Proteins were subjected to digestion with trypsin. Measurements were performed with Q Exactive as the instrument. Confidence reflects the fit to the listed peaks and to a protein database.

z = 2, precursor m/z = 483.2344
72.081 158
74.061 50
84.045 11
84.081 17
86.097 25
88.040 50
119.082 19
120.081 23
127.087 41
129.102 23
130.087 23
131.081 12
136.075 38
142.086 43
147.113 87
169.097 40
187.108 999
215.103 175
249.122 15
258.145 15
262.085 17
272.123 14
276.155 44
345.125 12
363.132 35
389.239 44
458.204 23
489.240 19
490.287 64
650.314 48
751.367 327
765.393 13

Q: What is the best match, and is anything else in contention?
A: DVTC[+57.0215]TLEK, probability 0.99

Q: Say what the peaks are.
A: 187.108: a2, 751.367: y6, 215.103: b2, 72.081: immonium V, 147.113: y1, 490.287: y4, 74.061: immonium T, 88.040: a1, 650.314: y5, 389.239: y3, 276.155: y2, 363.132: internal-TC[+57.0215]T, 86.097: immonium L/I, 129.102: y1-H2O, 130.087: y1-NH3, 262.085: internal-TC[+57.0215], 84.081: immonium K-NH3, 258.145: y2-H2O, 345.125: internal-TC[+57.0215]T-H2O, 84.045: immonium E-H2O

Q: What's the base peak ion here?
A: m/z 187.108 corresponds to a2, i.e. the first 2 residues (DV), charge 1+, minus CO.

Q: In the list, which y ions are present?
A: y1, y2, y3, y4, y5 and y6.

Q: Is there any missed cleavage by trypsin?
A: No missed sites.

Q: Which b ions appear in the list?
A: b2.